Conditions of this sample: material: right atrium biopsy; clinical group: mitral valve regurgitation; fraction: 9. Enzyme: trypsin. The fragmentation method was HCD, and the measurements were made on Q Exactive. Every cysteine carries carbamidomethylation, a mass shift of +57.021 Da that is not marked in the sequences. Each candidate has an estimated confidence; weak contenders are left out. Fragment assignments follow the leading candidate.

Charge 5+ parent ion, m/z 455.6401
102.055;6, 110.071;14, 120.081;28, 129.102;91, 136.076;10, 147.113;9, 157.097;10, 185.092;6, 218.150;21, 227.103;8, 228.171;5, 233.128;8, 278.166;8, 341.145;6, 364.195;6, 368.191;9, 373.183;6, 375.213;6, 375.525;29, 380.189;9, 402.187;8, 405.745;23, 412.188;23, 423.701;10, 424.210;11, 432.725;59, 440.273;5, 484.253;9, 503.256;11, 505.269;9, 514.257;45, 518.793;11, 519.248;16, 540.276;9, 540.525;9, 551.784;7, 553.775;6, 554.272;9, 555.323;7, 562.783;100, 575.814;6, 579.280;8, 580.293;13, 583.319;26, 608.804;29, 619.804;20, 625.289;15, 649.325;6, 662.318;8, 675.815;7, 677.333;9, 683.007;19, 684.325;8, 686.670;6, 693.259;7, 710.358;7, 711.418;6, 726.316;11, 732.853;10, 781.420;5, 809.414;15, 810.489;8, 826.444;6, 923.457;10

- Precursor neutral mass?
  Mass (neutral) 2273.164 Da, computed as (m/z − 1.00728) × 5.

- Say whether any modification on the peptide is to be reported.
  No.

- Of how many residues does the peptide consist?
  19 amino acid residues.

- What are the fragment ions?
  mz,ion
484.253,y4
364.195,y6(2+)
432.725,y7(2+)
514.257,y8(2+)
562.783,y9(2+)
375.525,y9(3+)
619.804,y10(2+)
684.325,y11(2+)
732.853,y12(2+)
649.325,y16(3+)
683.007,y17(3+)
228.171,b2
810.489,b7
405.745,b7(2+)
518.793,b9(2+)
575.814,b10(2+)
710.358,y6-NH3
424.210,y7-NH3(2+)
553.775,y9-H2O(2+)
554.272,y9-NH3(2+)
675.815,y11-NH3(2+)
583.319,b5-NH3
227.103,internal PE
341.145,internal PEN
373.183,internal TDR
102.055,imm E
110.071,imm H
136.076,imm Y

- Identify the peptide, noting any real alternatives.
  VKTDRPLPENPYHSRPRPD
Probability: 98%

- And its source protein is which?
  NADH dehydrogenase [ubiquinone] 1 alpha subcomplex subunit 8 (NDUFA8, P51970), residues 131 to 149.

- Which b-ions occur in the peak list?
  b2, b7, b9 and b10.

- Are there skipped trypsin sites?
  1, namely after K2.